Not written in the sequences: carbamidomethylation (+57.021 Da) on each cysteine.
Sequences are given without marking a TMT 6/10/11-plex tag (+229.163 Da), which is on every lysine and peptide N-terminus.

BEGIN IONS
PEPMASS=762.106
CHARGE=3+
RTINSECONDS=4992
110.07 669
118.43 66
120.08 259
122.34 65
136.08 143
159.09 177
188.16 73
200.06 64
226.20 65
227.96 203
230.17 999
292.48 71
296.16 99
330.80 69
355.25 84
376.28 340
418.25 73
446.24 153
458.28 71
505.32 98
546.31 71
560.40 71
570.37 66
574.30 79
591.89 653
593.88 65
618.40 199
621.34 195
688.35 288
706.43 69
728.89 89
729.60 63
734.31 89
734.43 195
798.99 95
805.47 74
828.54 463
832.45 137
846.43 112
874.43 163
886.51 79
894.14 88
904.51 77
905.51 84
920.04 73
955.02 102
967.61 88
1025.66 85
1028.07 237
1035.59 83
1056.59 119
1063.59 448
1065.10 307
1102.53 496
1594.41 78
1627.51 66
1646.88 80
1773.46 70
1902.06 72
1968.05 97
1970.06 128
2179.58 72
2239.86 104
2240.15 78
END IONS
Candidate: SEQNWIDVVRPIIEK - 0.99
Theoretical neutral mass: 2283.2993 Da
Protein match: Ubiquitin carboxyl-terminal hydrolase (Uch-L5, Q9XZ61)
Position in protein: 191-205
Organism: Drosophila melanogaster
Precursor neutral mass: 2283.296 Da
Labelled peaks:
- 159.09: imm(W)
- 230.17: whole tag
- 355.25: int(VVR)
- 376.28: y1
- 418.25: a2
- 446.24: b2
- 505.32: y2
- 546.31: a3
- 574.30: b3
- 591.89: y8 2+
- 618.40: y3
- 688.35: b4
- 728.89: b10 2+
- 798.99: y11 2+
- 828.54: y5
- 846.43: a5
- 874.43: b5
- 920.04: y13 2+
- 955.02: b14 2+
- 967.61: y6-NH3
- 1102.53: b7

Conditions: The sample was sourced from Drosophila melanogaster. Recorded for this sample: material: embryos; time: 18-24 h after egg laying; extract: anti-HA immunoprecipitation; mixed conditions: BRWD3-HA IP and Oregon-R control IP, 3 replicates each. Digestion of the proteins employed trypsin. Fragmentation: HCD; instrument: Orbitrap Fusion.